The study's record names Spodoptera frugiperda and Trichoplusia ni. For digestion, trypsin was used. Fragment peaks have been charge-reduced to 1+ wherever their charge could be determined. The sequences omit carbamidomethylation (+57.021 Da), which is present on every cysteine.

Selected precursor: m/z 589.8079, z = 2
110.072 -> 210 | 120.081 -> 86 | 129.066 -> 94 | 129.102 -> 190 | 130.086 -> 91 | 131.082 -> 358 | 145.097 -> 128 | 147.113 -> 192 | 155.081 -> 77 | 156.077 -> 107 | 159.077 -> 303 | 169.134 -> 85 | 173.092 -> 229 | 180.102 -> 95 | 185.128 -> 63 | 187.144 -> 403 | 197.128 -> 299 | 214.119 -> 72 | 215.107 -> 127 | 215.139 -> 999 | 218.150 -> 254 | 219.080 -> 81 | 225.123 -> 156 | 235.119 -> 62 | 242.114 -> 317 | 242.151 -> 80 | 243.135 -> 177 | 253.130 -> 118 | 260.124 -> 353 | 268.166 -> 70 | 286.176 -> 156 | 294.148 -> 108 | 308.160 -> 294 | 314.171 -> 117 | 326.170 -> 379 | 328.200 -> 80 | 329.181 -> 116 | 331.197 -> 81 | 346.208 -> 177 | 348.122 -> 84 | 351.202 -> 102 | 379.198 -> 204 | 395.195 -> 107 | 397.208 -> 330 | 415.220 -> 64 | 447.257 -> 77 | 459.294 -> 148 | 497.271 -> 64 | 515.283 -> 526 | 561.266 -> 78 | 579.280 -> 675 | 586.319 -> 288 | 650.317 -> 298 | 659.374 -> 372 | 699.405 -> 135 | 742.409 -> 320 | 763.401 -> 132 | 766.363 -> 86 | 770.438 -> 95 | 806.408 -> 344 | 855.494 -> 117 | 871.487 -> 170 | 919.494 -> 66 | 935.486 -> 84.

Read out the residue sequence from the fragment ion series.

The 2+ precursor at m/z 589.8079 corresponds to a neutral mass of 1177.601 Da.

y-ion ladder, read starting at the C-terminus, from H2O plus a proton (19.018):
y1 147.113: +128.095 = K
y2 218.150: +71.037 = A
y3 346.208: +128.058 = Q
y4 459.294: +113.086 = L/I
y6 659.374: +200.080 = maybe A + E; order not shown
y7 806.408: +147.034 = M(+15.99)
y8 919.494: +113.086 = L/I
Remaining mass between the last y ion and MH+: 259.11 = maybe C(+57.02) + V, or M + Q; order not shown

b ladder as read from the N-terminus, with a proton (1.007) as the base:
b2 159.077: +158.070 = maybe A + S, or G + T; order not shown
b3 260.124: +101.047 = T

What the steps support is <gap 158.070>TLM[Oxidation]<gap 200.080>LQAK; they leave the rest open. L is written for L/I.

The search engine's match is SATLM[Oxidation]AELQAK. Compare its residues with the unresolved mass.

SA accounts for the 158.070 gap (calc. 158.069).
AE accounts for the 200.080 gap (calc. 200.080).
The whole peptide comes to 1177.601 Da, against 1177.601 measured.

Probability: 99%
Marked peaks:
129.102  y1-H2O
130.086  y1-NH3
131.082  a2
147.113  y1
159.077  b2
218.150  y2
242.114  b3-H2O
260.124  b3
268.166  internal ATL-H2O
286.176  internal ATL
314.171  internal AEL
328.200  y3-H2O
329.181  y3-NH3
346.208  y3
348.122  internal M[Oxidation]AE
395.195  y7-NH3^2+
459.294  y4
659.374  y6
742.409  y7-CH4SO
806.408  y7
855.494  y8-CH4SO
919.494  y8